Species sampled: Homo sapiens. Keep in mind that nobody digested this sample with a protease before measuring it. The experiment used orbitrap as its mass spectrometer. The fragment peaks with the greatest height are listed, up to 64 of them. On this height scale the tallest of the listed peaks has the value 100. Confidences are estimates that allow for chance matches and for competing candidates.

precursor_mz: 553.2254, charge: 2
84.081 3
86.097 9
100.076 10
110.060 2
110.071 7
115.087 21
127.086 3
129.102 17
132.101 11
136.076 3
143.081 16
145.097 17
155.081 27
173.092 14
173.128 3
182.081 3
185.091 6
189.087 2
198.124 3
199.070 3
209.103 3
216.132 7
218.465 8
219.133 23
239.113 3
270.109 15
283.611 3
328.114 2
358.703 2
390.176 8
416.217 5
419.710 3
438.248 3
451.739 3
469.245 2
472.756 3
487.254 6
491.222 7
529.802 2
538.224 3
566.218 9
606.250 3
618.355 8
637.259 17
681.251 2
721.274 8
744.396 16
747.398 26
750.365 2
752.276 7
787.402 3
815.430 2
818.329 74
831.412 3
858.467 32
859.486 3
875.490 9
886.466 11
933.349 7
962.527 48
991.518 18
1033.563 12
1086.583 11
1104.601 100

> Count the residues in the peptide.
The peptide is 10 residues long.

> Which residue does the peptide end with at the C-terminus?
Tyrosine [Y].

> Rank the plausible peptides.
ATDPDDTHAY
Confidence in the match: 99%

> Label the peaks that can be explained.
{"y1+": 182.081, "y3+": 390.176, "y4+": 491.222, "y5+": 606.250, "y6+": 721.274, "y7+": 818.329, "y8+": 933.349, "b2+": 173.092, "b2-H2O+": 155.081, "b3-H2O+": 270.109, "a2+": 145.097, "internal-DPD": 328.114, "internal-PDDTH": 566.218, "internal-PDDTHA": 637.259, "imm. H": 110.071, "imm. Y": 136.076}